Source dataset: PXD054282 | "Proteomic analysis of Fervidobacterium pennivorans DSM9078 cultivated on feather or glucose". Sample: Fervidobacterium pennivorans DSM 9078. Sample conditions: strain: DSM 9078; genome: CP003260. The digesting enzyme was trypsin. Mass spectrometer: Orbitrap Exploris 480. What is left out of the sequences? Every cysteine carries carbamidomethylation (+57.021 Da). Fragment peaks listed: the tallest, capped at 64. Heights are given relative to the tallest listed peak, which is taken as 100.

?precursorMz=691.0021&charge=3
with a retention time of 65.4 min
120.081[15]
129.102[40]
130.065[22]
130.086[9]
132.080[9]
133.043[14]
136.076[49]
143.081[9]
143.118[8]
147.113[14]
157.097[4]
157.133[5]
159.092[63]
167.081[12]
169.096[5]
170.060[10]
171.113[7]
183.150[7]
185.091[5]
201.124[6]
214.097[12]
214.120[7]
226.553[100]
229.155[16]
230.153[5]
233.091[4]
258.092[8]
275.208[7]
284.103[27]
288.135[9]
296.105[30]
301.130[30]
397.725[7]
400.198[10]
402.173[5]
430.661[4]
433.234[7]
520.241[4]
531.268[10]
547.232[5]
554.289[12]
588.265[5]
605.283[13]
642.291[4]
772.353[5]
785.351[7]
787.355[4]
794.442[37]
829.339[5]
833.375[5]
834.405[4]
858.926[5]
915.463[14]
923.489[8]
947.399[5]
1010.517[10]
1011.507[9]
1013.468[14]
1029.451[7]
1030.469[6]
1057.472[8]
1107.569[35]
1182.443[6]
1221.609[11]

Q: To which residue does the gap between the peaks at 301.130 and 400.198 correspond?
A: The residue mass of valine (V) is 99.068, which matches the gap of 99.068.

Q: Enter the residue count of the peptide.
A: Number of residues: 17.

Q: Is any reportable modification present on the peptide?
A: Negative.

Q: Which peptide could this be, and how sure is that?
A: WNVYTWNPSEPTGYTKK (0.99)

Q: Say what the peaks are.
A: 159.092 imm W, 136.076 imm Y, 129.102 y1-18, 794.442 y7, 1107.569 y10, 301.130 b2, 284.103 b2-17, 147.113 y1, 554.289 y10^2, 1221.609 y11, 1010.517 y9, 400.198 b3, 130.086 y1-17, 923.489 y8, 275.208 y2, 397.725 y7^2, 947.399 b7-17, 520.241 int(PTGYT)

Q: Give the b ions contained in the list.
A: b2 and b3.

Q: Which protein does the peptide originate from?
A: Uncharacterized protein (Ferpe_0022, H9U9J2), residues 620 to 636.

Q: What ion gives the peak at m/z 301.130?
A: The peak at m/z 301.130 is the ion b2, which here means the first 2 residues (WN), charge 1+.